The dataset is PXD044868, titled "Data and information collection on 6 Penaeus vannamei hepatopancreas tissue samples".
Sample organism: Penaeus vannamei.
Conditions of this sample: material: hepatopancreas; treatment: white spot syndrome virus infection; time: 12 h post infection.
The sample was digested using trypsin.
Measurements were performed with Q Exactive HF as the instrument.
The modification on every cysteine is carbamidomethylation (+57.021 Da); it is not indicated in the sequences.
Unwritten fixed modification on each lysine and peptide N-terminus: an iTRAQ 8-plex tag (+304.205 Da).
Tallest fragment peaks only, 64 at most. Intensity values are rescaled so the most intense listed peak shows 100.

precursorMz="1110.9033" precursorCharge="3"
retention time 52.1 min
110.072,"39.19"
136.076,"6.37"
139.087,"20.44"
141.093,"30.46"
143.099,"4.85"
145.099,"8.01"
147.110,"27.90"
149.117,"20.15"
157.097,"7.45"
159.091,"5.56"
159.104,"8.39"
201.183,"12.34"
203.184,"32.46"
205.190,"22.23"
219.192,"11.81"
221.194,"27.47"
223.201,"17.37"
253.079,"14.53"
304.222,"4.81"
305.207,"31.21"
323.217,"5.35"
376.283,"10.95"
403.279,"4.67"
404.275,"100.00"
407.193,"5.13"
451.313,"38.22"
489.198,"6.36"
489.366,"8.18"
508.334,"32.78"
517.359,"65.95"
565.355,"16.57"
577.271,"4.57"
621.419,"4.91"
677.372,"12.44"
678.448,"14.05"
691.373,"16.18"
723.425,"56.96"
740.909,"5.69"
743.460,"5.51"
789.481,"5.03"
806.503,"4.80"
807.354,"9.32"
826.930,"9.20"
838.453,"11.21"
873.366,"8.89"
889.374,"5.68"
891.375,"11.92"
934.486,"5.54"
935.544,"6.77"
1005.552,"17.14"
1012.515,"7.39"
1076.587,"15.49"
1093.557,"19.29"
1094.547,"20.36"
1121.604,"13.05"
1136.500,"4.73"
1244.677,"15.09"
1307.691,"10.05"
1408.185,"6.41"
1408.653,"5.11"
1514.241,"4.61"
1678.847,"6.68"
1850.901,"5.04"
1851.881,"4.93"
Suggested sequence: VLPEFDAPAHVGN[Deamidated]GWQWGEEQGLGK
Probability correct: 98%
PTMs: deamidation on N13 | Calculated monoisotopic mass: 3329.6930 Da | Precursor mass error: -1.5 ppm | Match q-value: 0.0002 | Source protein: Beta-hexosaminidase (C4P6W6) | Position in protein: 300-324 | Observed mass: 3329.688 Da
Marked peaks:
110.072,"39.19" "imm(H)"
136.076,"6.37" "unassigned"
139.087,"20.44" "unassigned"
141.093,"30.46" "unassigned"
143.099,"4.85" "unassigned"
145.099,"8.01" "unassigned"
147.110,"27.90" "unassigned"
149.117,"20.15" "unassigned"
157.097,"7.45" "VG internal"
159.091,"5.56" "imm(W)"
159.104,"8.39" "unassigned"
201.183,"12.34" "unassigned"
203.184,"32.46" "unassigned"
205.190,"22.23" "unassigned"
219.192,"11.81" "unassigned"
221.194,"27.47" "unassigned"
223.201,"17.37" "unassigned"
253.079,"14.53" "unassigned"
304.222,"4.81" "unassigned"
305.207,"31.21" "unassigned"
323.217,"5.35" "unassigned"
376.283,"10.95" "a1"
403.279,"4.67" "unassigned"
404.275,"100.00" "b1"
407.193,"5.13" "unassigned"
451.313,"38.22" "y1"
489.198,"6.36" "PEFD internal"
489.366,"8.18" "a2"
508.334,"32.78" "y2"
517.359,"65.95" "b2"
565.355,"16.57" "unassigned"
577.271,"4.57" "PAHVGN[Deamidated] internal"
621.419,"4.91" "y3"
677.372,"12.44" "unassigned"
678.448,"14.05" "y4"
691.373,"16.18" "b10^2+"
723.425,"56.96" "unassigned"
740.909,"5.69" "b11^2+"
743.460,"5.51" "b4"
789.481,"5.03" "y5-17"
806.503,"4.80" "y5"
807.354,"9.32" "unassigned"
826.930,"9.20" "b13^2+"
838.453,"11.21" "unassigned"
873.366,"8.89" "unassigned"
889.374,"5.68" "unassigned"
891.375,"11.92" "unassigned"
934.486,"5.54" "unassigned"
935.544,"6.77" "y6"
1005.552,"17.14" "b6"
1012.515,"7.39" "b16^2+"
1076.587,"15.49" "b7"
1093.557,"19.29" "unassigned"
1094.547,"20.36" "unassigned"
1121.604,"13.05" "y8"
1136.500,"4.73" "unassigned"
1244.677,"15.09" "b9"
1307.691,"10.05" "y9"
1408.185,"6.41" "unassigned"
1408.653,"5.11" "unassigned"
1514.241,"4.61" "unassigned"
1678.847,"6.68" "y12"
1850.901,"5.04" "y14"
1851.881,"4.93" "unassigned"